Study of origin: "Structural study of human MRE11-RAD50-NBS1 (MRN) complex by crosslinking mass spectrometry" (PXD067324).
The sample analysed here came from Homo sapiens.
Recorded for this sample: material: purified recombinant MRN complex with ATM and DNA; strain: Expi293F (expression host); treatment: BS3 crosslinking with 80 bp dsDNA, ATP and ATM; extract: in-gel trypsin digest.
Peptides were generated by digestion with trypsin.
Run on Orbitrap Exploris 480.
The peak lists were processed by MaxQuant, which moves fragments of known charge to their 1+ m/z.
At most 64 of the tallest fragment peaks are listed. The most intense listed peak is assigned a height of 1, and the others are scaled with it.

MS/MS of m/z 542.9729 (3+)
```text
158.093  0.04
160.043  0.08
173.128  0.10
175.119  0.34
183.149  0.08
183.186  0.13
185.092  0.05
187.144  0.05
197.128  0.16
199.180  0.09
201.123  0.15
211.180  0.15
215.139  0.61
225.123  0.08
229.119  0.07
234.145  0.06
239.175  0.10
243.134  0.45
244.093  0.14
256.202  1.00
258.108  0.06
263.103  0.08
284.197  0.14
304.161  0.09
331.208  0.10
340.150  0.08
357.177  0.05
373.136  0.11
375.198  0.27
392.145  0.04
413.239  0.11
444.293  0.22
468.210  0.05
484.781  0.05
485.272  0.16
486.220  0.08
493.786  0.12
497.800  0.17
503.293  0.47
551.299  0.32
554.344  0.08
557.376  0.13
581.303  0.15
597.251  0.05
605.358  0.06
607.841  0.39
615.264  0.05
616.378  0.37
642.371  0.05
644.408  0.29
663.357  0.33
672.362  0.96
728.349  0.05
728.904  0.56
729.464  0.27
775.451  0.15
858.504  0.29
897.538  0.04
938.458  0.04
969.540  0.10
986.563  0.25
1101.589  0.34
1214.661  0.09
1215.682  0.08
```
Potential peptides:
1. [+57.0215]-ILELDQELIKAER - likely
What each peak is:
mz,ion
158.09,y1-NH3
175.12,y1
201.12,int. LD-CO
215.14,int. LE-CO
225.12,int. LE-H2O
229.12,int. LD
243.13,int. LE
244.09,int. DQ
256.20,a2
258.11,int. QE
284.20,b2
304.16,y2
357.18,int. LDQ
373.14,int. DQE
375.20,y3
413.24,b3
484.78,y8-H2O^2
485.27,y8-NH3^2
486.22,int. ELDQ
493.79,y8^2
503.29,y4
551.30,y9^2
607.84,y10^2
616.38,y5
663.36,y11-H2O^2
672.36,y11^2
728.90,y12^2
729.46,y6
858.50,y7
969.54,y8-NH3
986.56,y8
1101.59,y9